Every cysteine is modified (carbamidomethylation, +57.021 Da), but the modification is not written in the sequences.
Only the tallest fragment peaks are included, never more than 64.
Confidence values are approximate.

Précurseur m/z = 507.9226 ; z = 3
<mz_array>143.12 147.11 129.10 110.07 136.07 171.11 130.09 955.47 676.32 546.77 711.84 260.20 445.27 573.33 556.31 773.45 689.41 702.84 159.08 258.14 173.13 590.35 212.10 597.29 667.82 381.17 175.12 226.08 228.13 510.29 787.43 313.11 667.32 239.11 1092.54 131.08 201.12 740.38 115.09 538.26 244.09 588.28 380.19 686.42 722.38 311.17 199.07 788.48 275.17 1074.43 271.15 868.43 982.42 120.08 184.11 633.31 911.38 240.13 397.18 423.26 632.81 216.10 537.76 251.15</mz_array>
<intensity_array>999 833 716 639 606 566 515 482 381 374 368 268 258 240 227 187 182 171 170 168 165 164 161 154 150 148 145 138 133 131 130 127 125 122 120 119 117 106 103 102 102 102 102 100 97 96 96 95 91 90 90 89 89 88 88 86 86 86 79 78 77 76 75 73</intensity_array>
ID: VASATHSQTESYLK (very high, 99%)
Precursor error: -0.7 ppm
Matched intensity: 69%
From protein: Pre-mRNA-splicing factor 18 (PRPF18, A0A671Y6Q3)
Species: Sparus aurata
Residues the ladder does not order: T9-E10
Peak annotations:
110.07  imm H
129.10  y1-H2O
130.09  y1-NH3
131.08  internal AS-CO
136.07  imm Y
143.12  a2
147.11  y1
159.08  internal AS
171.11  b2
216.10  internal SQ
239.11  internal TH
240.13  b3-H2O
258.14  b3
260.20  y2
311.17  b4-H2O
397.18  internal SATH
423.26  y3
510.29  y4
537.76  y9-H2O^2+
546.77  y9^2+
588.28  y10-H2O^2+
597.29  y10^2+
632.81  y11^2+
633.31  y11^2+ M+1
667.32  y12-H2O^2+
667.82  y12-H2O^2+ M+1
676.32  y12^2+
702.84  y13-H2O^2+
711.84  y13^2+
740.38  y6
868.43  y7
955.47  y8

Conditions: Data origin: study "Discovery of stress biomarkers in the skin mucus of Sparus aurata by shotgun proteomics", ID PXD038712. The analysed material came from Sparus aurata. Recorded for this sample: material: skin mucus; treatment: hypoxia. Proteins were cut into peptides with trypsin. Data acquired on Q Exactive.